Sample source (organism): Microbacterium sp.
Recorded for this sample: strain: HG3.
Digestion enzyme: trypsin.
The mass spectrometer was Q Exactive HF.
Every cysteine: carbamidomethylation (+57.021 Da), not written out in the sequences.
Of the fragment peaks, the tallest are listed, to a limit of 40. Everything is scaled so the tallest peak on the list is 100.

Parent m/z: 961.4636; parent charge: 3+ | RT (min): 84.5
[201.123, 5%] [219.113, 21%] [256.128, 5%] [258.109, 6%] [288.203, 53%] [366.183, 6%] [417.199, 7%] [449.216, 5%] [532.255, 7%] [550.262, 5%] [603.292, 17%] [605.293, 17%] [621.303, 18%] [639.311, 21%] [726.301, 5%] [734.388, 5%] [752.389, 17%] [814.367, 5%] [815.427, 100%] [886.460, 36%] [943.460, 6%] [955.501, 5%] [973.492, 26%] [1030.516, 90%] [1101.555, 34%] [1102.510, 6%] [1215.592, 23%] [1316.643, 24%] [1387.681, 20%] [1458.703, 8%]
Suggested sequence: AFFTTAISAEGQEAAATNAGSAPISDDLR [0.99]
Mods: none | Molecular formula: C123H192N34O46 | Monoisotopic mass: 2881.3730 Da | Mass error: -1.4 ppm | Bond coverage: 15 of 28 | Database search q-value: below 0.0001 | Precursor neutral mass: 2881.369 Da
What each peak is:
815.427	y(7)
1030.516	y(10)
288.203	y(2)
886.460	y(8)
1101.555	y(11)
973.492	y(9)
1316.643	y(13)
1215.592	y(12)
639.311	b(6)
219.113	b(2)
1387.681	y(14)
621.303	b(6)-H2O
752.389	b(7)
605.293	y(5)
1458.703	y(15)
366.183	b(3)
258.109	QE internal
734.388	b(7)-H2O
550.262	b(5)-H2O
256.128	SAP internal
449.216	b(4)-H2O
201.123	IS internal